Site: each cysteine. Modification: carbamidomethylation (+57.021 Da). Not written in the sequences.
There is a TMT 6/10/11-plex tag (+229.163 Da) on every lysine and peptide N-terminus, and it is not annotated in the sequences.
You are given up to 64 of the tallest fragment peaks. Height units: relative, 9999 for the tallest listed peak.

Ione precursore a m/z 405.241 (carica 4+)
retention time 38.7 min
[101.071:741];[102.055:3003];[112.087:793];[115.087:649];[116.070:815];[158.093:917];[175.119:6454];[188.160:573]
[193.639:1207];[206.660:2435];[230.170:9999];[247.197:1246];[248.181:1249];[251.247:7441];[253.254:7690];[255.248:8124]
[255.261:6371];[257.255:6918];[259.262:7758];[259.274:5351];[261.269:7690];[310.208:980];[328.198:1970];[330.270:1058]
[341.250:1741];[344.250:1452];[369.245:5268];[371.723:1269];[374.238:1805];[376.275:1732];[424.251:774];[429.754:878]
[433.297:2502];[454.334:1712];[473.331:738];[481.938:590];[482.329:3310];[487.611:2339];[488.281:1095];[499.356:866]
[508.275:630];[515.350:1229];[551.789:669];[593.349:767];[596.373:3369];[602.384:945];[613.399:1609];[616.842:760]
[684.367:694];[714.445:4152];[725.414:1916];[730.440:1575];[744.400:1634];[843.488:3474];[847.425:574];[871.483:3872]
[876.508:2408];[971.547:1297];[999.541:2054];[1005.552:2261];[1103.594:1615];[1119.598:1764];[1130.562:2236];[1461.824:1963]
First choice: RLNEEQSKR
Confidence: 0.99
PTMs: only the fixed ones
Elemental formula: C62[13C]8H122N20[15N]2O21
Matched intensity: 38%
Bonds covered: 7 of 8
Order not fixed by the main ion series: S7-K8
Peaks accounted for:
175.12: y1
310.21: y3²⁺
374.24: y4²⁺
876.51: y5
1005.55: y6
1119.60: y7
616.84: y8²⁺
193.64: b1²⁺
499.36: b2
613.40: b3
371.72: b4²⁺
871.48: b5
999.54: b6
158.09: y1-NH3
515.35: y2-NH3
602.38: y3-NH3
730.44: y4-NH3
429.75: y5-H2O²⁺
551.79: y7-NH3²⁺
482.33: b2-NH3
596.37: b3-NH3
725.41: b4-NH3
843.49: a5
971.55: a6
101.07: imm Q
102.06: imm E
112.09: imm R-NH3
230.17: intact tag

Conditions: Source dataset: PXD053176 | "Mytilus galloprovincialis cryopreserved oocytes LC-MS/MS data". The biological source of the sample is Mytilus galloprovincialis. Experimental condition: material: oocytes; multiplexed conditions: seawater control, DMSO 1.5 M, ethylene glycol 1.5 M, each cryoprotectant with flash freezing or monitored slow freezing; fraction: 4. Digested with trypsin. Instrument = LTQ Orbitrap Elite.